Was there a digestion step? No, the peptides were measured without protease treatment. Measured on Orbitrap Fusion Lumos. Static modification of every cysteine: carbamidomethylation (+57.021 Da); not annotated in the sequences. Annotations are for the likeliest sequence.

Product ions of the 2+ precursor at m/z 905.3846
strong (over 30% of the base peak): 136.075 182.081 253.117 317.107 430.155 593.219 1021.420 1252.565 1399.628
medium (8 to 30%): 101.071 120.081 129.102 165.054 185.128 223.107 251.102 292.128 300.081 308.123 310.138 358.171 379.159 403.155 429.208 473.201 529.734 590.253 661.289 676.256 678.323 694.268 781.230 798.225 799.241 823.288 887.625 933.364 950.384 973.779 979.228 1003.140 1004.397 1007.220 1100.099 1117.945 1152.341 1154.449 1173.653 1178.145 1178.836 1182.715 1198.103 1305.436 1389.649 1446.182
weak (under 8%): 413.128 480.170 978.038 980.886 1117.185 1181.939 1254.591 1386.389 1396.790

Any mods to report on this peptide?
Yes. Reportable: acetylation on the N-terminus.

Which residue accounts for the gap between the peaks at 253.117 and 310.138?
The observed gap, 57.021, agrees with the residue mass of glycine (G), 57.021.

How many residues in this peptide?
Length: 16 residues.

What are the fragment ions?
y1 = 182.081; y2 = 253.117; y3 = 310.138; y4 = 473.201; b4 = 430.155; b5 = 593.219; b6 = 694.268; b8 = 950.384; b9 = 1021.420; y3-H2O = 292.128; b4-NH3 = 413.128; b6-H2O = 676.256; b8-NH3 = 933.364; b9-NH3 = 1004.397; SYG internal = 308.123; SND internal = 317.107; TQQ internal = 358.171; QSY internal = 379.159; TQQA internal = 429.208; SNDY internal = 480.170; immonium Q = 101.071; immonium Y = 136.075

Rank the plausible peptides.
[Acetyl]-ASNDYTQQATQSYGAY
Certainty: secure

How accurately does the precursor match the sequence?
m/z calculated: 905.3817. Resulting error: +3.2 ppm.

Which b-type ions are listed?
b4, b5, b6, b8 and b9.